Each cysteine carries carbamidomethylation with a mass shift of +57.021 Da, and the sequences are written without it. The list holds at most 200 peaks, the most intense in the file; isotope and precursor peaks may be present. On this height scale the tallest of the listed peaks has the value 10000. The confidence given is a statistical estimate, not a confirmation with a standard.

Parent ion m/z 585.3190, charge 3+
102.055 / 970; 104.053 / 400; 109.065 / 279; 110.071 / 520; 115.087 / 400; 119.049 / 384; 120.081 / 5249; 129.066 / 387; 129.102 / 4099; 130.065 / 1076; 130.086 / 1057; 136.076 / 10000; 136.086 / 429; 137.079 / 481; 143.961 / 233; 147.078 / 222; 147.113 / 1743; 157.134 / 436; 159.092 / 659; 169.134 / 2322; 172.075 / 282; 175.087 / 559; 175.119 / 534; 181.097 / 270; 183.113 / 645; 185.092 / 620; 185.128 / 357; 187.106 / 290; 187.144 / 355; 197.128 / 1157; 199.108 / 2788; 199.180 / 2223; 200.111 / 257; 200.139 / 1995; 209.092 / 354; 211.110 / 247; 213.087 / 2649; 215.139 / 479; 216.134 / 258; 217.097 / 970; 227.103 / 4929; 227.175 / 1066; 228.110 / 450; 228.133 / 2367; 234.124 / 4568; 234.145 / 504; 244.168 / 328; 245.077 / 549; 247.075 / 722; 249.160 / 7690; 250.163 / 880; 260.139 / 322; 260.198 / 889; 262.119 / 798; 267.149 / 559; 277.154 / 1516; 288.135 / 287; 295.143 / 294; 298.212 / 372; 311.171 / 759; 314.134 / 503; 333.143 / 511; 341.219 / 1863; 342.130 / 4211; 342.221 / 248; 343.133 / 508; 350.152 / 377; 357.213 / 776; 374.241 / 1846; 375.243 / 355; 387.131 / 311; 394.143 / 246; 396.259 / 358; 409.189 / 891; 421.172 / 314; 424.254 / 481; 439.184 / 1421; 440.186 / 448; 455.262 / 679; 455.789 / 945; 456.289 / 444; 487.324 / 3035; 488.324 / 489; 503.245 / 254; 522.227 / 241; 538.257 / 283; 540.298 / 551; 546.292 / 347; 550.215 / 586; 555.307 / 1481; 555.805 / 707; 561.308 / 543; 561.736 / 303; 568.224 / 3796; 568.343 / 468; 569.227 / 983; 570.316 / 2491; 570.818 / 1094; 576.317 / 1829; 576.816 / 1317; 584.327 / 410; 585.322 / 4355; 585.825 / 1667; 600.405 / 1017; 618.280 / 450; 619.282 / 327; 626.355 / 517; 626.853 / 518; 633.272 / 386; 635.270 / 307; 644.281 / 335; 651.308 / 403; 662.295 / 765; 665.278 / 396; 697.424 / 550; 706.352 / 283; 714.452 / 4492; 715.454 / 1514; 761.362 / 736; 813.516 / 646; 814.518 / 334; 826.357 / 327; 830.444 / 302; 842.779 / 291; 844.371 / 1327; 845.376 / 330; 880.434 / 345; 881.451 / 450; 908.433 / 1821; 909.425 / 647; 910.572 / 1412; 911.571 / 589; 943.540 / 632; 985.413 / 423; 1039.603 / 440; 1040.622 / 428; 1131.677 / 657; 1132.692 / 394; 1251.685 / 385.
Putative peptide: LYPEPDEPVNILNIK [99%]
Error: +3.1 ppm | Share of listed intensity explained: 46% | Source protein: Apolipoprotein B-100 (apoba, A0A1S3SQ44) | Position in protein: 135-149 | Taxon: Salmo salar
Ion assignments: {"136.076": "imm(Y)", "249.160": "a2", "714.452": "y6", "342.130": "internal EPD", "129.102": "y1-H2O", "568.224": "internal PEPDE", "487.324": "y4", "341.219": "internal NIL", "374.241": "y3", "147.113": "y1", "277.154": "b2", "715.454": "y6 isotope", "439.184": "internal PEPD", "910.572": "y8", "844.371": "b7", "130.086": "y1-NH3", "600.405": "y5", "569.227": "internal PEPDE isotope", "102.055": "imm(E)", "455.789": "y8²⁺", "260.198": "y2", "250.163": "a2 isotope", "357.213": "y3-NH3", "311.171": "internal PVN", "455.262": "internal NILN", "813.516": "y7", "911.571": "y8 isotope", "697.424": "y6-NH3", "626.853": "y11²⁺ isotope", "626.355": "y11²⁺", "343.133": "internal EPD isotope", "488.324": "y4 isotope", "137.079": "imm(Y) isotope", "424.254": "internal PVNI", "440.186": "internal PEPD isotope", "456.289": "y8²⁺ isotope", "1039.603": "y9", "665.278": "internal PEPDEP", "1251.685": "y11", "375.243": "y3 isotope", "814.518": "y7 isotope", "845.376": "b7 isotope", "244.168": "y4²⁺", "826.357": "b7-H2O", "503.245": "b4", "342.221": "internal NIL isotope"}

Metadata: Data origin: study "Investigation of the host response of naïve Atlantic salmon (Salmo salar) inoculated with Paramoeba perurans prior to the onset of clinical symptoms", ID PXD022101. Material from Salmo salar was analysed. Serum diluted in Tris/SDS buffer, reduced with DTT, FASP clean-up, iodoacetamide alkylation, trypsin digestion, C18 StageTip desalting; 60 min C18 nanoLC gradient, Q Exactive data-dependent top-12 HCD, label-free. The digesting enzyme was trypsin. How were the spectra acquired? On Q Exactive, using HCD.